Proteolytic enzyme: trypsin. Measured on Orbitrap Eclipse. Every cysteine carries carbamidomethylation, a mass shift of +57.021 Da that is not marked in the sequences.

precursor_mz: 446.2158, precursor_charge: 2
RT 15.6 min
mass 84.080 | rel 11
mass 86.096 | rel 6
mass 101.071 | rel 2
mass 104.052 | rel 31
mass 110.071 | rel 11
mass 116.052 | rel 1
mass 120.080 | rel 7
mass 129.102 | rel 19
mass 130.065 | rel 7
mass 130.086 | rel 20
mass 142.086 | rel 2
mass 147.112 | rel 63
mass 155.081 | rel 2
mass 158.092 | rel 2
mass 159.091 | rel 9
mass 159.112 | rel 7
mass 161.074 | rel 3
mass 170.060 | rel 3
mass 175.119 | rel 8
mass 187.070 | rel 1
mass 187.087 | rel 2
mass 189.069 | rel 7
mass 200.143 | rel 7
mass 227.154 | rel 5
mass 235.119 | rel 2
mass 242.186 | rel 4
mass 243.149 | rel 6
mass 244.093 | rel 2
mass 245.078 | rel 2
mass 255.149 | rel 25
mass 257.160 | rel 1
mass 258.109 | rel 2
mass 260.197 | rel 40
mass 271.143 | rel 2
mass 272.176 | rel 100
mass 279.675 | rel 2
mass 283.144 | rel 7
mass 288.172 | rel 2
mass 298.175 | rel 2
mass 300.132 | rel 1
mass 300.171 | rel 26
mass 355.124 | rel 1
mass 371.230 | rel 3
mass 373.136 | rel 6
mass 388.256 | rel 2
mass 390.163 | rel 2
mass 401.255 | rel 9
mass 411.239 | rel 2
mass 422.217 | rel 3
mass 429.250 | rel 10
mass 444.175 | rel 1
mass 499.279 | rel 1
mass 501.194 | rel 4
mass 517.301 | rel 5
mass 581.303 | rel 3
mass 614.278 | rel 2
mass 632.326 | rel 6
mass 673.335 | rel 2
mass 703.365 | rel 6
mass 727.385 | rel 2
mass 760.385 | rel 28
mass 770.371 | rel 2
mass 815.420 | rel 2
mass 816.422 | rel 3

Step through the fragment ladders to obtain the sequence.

The precursor's neutral mass is 890.417 Da, given m/z 446.2158 and charge 2+.

We read the y series from the C-terminus, starting from water plus a proton (19.018):
y1 147.112: +128.094 = K
y2 260.197: +113.085 = L/I
y3 388.256: +128.059 = Q
y4 517.301: +129.045 = E
y5 632.326: +115.025 = D
y6 703.365: +71.039 = A
y7 760.385: +57.020 = G
MH+ minus the last y ion: 131.04 = M

The peptide comes out as MGADEQIK, calculated mass 890.417 Da. The mass differences alone cannot distinguish L from I.

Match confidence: near certain
Identified fragments: 147.112: y1; 260.197: y2; 388.256: y3; 517.301: y4; 632.326: y5; 703.365: y6; 760.385: y7; 189.069: b2; 129.102: y1-H2O; 130.086: y1-NH3; 242.186: y2-H2O; 371.230: y3-NH3; 161.074: a2; 244.093: int GAD; 355.124: int DEQ-H2O; 373.136: int DEQ; 444.175: int ADEQ; 84.080: immonium K-NH3; 86.096: immonium L/I; 101.071: immonium Q; 104.052: immonium M